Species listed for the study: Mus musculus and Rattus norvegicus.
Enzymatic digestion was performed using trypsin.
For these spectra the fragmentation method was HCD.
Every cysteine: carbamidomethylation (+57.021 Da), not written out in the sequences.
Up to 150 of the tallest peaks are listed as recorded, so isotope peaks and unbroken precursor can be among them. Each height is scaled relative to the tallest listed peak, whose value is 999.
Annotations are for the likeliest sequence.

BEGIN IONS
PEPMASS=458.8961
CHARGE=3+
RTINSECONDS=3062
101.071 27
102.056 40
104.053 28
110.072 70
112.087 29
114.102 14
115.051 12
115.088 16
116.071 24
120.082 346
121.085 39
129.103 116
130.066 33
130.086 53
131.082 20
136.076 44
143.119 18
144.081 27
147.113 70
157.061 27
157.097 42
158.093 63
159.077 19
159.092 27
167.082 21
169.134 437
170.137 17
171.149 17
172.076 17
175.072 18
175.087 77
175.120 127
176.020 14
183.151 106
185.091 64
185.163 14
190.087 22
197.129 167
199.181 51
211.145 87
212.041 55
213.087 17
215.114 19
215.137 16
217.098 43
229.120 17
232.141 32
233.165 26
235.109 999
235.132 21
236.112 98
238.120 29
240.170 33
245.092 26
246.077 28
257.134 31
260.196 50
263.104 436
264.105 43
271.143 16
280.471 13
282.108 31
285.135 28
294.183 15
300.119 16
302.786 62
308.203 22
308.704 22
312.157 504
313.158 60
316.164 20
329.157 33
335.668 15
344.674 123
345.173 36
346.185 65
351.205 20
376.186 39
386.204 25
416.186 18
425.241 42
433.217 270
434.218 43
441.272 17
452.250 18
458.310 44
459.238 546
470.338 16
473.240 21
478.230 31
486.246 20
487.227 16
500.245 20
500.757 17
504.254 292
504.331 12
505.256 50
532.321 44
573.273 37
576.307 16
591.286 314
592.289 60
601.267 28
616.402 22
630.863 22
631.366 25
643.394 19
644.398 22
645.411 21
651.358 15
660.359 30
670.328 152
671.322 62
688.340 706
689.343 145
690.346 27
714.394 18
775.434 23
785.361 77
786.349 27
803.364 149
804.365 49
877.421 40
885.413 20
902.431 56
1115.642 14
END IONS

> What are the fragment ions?
175.120 y1 | 232.141 y2 | 346.185 y3 | 433.217 y4 | 504.254 y5 | 591.286 y6 | 688.340 y7 | 344.674 y7++ | 803.364 y8 | 902.431 y9 | 500.245 y10++ | 263.104 b2 | 376.186 b3 | 473.240 b4 | 158.093 y1-NH3 | 215.114 y2-NH3 | 329.157 y3-NH3 | 416.186 y4-NH3 | 486.246 y5-H2O | 487.227 y5-NH3 | 573.273 y6-H2O | 670.328 y7-H2O | 335.668 y7-H2O++ | 785.361 y8-H2O | 885.413 y9-NH3 | 245.092 b2-H2O | 235.109 a2 | 131.082 int SA-CO | 157.097 int PS-CO | 159.077 int SA | 167.082 int PS-H2O | 169.134 int PV-CO | 183.151 int LP-CO | 185.091 int PS | 197.129 int PV | 211.145 int LP | 213.087 int DP | 282.108 int DPS-H2O | 300.119 int DPS | 312.157 int PVD | 425.241 int LPVD | 112.087 imm R-NH3 | 120.082 imm F | 121.085 imm F isotope | 170.137 int PV-CO isotope | 236.112 a2 isotope | 264.105 b2 isotope | 313.158 int PVD isotope | 345.173 y7++ isotope | 434.218 y4 isotope | 505.256 y5 isotope | 592.289 y6 isotope | 689.343 y7 isotope | 690.346 y7 2nd isotope | 804.365 y8 isotope

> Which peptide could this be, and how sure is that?
DFLPVDPSASNGR
Reliability: 99%

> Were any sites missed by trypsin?
None.

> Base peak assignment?
m/z 235.109 represents a2, namely the first 2 residues (DF), charge 1+, minus CO.

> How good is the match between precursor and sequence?
The deviation from the calculated m/z of 458.8931 is +6.5 ppm.